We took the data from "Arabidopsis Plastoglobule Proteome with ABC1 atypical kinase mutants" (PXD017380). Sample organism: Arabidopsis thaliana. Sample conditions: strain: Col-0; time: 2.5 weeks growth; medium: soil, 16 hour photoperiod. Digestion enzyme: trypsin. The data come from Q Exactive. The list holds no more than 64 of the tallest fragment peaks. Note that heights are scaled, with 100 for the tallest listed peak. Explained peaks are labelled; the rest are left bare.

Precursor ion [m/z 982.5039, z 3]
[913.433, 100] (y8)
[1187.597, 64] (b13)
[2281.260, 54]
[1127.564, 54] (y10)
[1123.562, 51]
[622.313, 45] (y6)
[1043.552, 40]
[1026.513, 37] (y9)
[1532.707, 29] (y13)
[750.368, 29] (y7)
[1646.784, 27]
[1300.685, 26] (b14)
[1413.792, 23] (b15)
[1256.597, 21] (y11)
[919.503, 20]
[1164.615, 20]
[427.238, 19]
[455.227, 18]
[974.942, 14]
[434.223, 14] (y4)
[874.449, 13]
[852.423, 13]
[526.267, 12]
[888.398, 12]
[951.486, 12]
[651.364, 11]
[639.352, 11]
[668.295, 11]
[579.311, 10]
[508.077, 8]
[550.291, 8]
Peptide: VSAPGLGQYVSGAILFEETLYQSTTEGK (prob. 90%)
Modified residues: none; Formula: C132H205N31O45; Calculated mass: 2944.4706 Da; Precursor mass error: +6.5 ppm; Intensity explained: 53%; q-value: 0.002; Measured neutral mass: 2944.490 Da